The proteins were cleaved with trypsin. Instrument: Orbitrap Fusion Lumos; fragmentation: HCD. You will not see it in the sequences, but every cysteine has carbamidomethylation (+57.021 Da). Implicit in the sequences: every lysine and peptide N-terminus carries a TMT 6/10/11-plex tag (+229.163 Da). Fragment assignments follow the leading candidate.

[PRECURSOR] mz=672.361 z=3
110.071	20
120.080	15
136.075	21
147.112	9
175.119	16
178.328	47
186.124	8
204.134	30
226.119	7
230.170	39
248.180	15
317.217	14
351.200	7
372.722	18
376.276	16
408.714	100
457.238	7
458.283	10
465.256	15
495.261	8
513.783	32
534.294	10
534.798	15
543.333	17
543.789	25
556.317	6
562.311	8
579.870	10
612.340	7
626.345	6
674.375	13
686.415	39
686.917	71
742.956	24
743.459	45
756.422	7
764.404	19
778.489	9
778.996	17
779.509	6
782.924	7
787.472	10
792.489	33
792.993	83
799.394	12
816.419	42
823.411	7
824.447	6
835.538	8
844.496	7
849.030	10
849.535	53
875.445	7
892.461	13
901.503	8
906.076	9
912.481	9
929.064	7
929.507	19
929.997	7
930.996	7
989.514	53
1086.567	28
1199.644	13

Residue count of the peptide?
Length: 14 residues.

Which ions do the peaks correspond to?
y1 at 175.119, y6 at 764.404, y7 at 892.461, y8 at 989.514, y8^2 at 495.261, y9 at 1086.567, y9^2 at 543.789, y10 at 1199.644, b3^2 at 351.200, b4 at 816.419, b4^2 at 408.714, b5 at 929.507, b5^2 at 465.256, b6^2 at 513.783, b7^2 at 562.311, b8^2 at 626.345, y7-NH3 at 875.445, b4-NH3 at 799.394, b5-NH3 at 912.481, a5 at 901.503, Y immonium at 136.075, whole tag at 230.170

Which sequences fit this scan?
RWEDLPPQAQNYIR
Assignment confidence: 99%